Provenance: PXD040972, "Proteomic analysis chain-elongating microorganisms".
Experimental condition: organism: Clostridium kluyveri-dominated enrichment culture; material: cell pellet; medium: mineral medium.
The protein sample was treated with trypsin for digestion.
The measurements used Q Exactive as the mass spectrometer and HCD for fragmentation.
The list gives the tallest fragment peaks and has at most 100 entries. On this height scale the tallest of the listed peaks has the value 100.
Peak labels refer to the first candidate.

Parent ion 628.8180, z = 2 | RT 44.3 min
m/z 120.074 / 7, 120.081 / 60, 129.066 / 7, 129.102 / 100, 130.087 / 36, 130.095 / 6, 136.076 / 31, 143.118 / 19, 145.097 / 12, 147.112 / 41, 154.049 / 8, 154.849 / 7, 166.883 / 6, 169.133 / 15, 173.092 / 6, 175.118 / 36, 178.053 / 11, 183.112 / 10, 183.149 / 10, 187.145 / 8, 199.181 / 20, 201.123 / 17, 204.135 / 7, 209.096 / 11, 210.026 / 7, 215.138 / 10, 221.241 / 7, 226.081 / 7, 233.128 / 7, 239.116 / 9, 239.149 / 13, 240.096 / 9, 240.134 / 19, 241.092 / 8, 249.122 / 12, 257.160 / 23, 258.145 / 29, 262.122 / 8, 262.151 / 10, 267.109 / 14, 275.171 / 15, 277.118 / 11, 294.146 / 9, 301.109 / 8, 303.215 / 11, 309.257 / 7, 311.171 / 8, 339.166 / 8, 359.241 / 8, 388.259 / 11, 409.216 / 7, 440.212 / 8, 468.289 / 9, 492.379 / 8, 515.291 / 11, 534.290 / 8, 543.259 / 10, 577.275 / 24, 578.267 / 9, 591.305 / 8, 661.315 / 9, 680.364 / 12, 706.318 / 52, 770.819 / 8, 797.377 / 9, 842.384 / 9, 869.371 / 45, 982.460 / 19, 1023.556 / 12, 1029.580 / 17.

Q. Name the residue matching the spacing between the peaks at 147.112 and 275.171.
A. Subtraction gives 128.059, which matches the residue mass of glutamine (Q) (128.059).

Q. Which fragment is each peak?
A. 129.10 y1-H2O; 130.09 y1-NH3; 136.08 Imm-Y; 147.11 y1; 226.08 b2; 257.16 y2-H2O; 258.15 y2-NH3; 275.17 y2; 311.17 a3; 339.17 b3; 388.26 y3; 409.22 y6 2+; 440.21 b4; 534.29 y4-NH3; 543.26 HEYI internal; 577.28 b5; 680.36 y5; 706.32 b6; 869.37 b7; 982.46 b8

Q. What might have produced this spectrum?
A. [-17.0265]-QNLTHEYIQK (99%)

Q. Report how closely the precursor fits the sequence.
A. Calculated m/z: 628.8171; error: +1.4 ppm.